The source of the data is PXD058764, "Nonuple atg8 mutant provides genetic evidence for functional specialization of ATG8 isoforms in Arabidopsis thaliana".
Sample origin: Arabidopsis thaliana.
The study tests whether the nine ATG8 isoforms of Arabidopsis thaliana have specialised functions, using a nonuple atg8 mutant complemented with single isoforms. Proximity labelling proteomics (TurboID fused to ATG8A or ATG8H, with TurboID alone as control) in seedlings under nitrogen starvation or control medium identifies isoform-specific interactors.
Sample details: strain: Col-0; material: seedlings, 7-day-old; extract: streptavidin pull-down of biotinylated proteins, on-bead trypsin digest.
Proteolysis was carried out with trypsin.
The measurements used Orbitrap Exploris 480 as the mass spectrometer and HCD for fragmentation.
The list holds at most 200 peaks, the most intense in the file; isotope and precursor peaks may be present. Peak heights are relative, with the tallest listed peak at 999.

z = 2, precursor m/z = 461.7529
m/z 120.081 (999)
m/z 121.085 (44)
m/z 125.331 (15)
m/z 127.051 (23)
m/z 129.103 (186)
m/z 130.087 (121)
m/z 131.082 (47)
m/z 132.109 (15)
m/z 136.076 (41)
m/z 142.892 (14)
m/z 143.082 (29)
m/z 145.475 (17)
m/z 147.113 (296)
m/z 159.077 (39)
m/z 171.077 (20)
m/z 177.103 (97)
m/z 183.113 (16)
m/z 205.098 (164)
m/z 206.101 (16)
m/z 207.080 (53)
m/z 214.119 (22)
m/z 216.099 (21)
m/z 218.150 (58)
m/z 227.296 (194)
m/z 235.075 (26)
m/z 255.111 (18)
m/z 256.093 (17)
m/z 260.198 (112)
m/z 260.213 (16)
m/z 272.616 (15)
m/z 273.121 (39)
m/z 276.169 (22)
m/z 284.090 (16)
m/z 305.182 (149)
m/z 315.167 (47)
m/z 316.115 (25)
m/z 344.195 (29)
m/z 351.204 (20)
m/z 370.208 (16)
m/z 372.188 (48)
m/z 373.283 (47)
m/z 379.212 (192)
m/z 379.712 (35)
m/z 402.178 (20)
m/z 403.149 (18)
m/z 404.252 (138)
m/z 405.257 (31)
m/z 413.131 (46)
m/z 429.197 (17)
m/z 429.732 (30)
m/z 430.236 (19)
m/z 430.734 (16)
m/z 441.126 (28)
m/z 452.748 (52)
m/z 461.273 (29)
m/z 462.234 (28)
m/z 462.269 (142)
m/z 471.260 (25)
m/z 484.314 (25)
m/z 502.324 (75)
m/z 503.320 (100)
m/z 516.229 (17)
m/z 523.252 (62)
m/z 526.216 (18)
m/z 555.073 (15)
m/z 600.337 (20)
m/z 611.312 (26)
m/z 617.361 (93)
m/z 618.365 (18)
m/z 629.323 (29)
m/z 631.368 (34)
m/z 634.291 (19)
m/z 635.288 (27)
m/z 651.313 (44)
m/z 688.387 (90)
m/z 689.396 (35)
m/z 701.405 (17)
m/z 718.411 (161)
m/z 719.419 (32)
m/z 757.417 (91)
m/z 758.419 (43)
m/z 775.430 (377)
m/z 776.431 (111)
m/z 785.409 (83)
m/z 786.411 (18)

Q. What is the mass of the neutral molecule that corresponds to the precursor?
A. The neutral mass is 921.491 Da, from (m/z − 1.00728) × 2.

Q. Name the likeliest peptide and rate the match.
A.
1. FGTNVVSAK, 99%

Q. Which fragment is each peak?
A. imm F at 120.081, imm F M+1 at 121.085, y1-H2O at 129.103, y1-NH3 at 130.087, internal-GT-CO at 131.082, y1 at 147.113, internal-GT at 159.077, a2 at 177.103, b2 at 205.098, b2 M+1 at 206.101, internal-NV at 214.119, internal-TN at 216.099, y2 at 218.150, internal-GTN-H2O at 255.111, internal-GTN at 273.121, y3 at 305.182, internal-TNV at 315.167, internal-GTNV at 372.188, y8-H2O++ at 379.212, y8-H2O++ M+1 at 379.712, b4-H2O at 402.178, y4 at 404.252, y4 M+1 at 405.257, precursor-H2O++ at 452.748, y5 at 503.320, y6-NH3 at 600.337, y6 at 617.361, y6 M+1 at 618.365, y7 at 718.411, y7 M+1 at 719.419, y8-H2O at 757.417, y8-H2O M+1 at 758.419, y8 at 775.430, y8 M+1 at 776.431

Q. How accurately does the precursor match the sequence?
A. The expected m/z is 461.7533, making the error -0.8 ppm.

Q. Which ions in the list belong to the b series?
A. b2.

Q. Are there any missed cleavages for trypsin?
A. It has none.